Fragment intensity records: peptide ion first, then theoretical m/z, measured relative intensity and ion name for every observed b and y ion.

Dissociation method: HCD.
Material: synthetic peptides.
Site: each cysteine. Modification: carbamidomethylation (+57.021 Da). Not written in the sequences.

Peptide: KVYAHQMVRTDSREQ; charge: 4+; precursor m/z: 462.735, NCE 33
147.076 100 [y1]
228.171 2 [b2]
300.169 8 [b5++]
443.896 3 [b11+++]
462.271 16 [b4]
462.890 50 [y11+++]
479.252 3 [b8++]
486.569 19 [y12+++]
495.752 17 [y8++]
519.252 25 [y4]
540.923 23 [y13+++]
561.272 56 [y9++]
567.955 5 [b14+++]
573.946 12 [y14+++]
599.330 8 [b5]
625.301 73 [y10++]
634.279 3 [y5]
665.340 8 [b11++]
693.831 30 [y11++]
729.349 44 [y12++]
735.327 6 [y6]
810.881 19 [y13++]

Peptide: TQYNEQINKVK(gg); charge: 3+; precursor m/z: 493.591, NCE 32
230.114 100 [b2]
244.663 1 [y3++]
261.156 42 [y1]
301.685 1 [y4++]
358.227 2 [y5++]
360.224 42 [y2]
393.177 18 [b3]
486.777 3 [y7++]
488.319 35 [y3]
507.220 22 [b4]
602.362 69 [y4]
636.262 25 [b5]
715.446 30 [y5]
764.321 8 [b6]
843.505 5 [y6]
877.405 1 [b7]
972.547 8 [y7]
1086.590 1 [y8]

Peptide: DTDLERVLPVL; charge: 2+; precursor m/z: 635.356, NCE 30
132.102 16 [y1]
217.082 8 [b2]
231.170 6 [y2]
328.223 64 [y3]
332.109 8 [b3]
365.672 4 [b6++]
415.206 9 [b7++]
441.307 4 [y4]
445.193 1 [b4]
471.748 10 [b8++]
520.275 19 [b9++]
569.809 2 [b10++]
696.477 3 [y6]
730.337 10 [b6]
825.519 8 [y7]
829.405 27 [b7]
938.603 5 [y8]
942.489 100 [b8]
1053.630 9 [y9]
1138.610 17 [b10]

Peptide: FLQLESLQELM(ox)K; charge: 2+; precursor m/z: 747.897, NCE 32
147.113 17 [y1]
261.160 68 [b2]
294.148 47 [y2]
389.218 100 [b3]
407.232 37 [y3]
432.728 1 [y7++]
502.302 13 [b4]
536.275 50 [y4]
631.345 5 [b5]
664.333 37 [y5]
718.377 4 [b6]
777.417 26 [y6]
831.461 1 [b7]
864.450 72 [y7]
959.520 2 [b8]
993.492 72 [y8]
1088.562 6 [b9]
1106.576 66 [y9]
1234.635 19 [y10]
1347.719 2 [y11]

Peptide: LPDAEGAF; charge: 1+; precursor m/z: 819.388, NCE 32
166.086 23 [y1]
211.144 28 [b2]
237.123 8 [y2]
294.145 6 [y3]
326.171 100 [b3]
397.208 92 [b4]
494.225 8 [y5]
526.251 78 [b5]
583.272 35 [b6]
654.309 48 [b7]
706.304 68 [y7]

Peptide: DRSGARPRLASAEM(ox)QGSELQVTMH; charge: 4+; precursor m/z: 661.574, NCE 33
156.077 100 [y1]
272.135 2 [b2]
287.117 14 [y2]
322.167 3 [b6++]
388.165 13 [y3]
413.562 2 [b12+++]
456.576 25 [b13+++]
487.226 7 [b5]
505.588 8 [b14+++]
548.274 5 [b15+++]
567.281 6 [b16+++]
596.292 4 [b17+++]
615.292 4 [y5]
619.839 5 [b12++]
639.306 9 [b18+++]
643.327 1 [b6]
677.001 4 [b19+++]
684.361 14 [b13++]
719.690 5 [y19+++]
728.376 4 [y6]
757.878 2 [b14++]
791.386 2 [y22+++]
857.419 2 [y7]
944.451 2 [y8]
1001.472 2 [y9]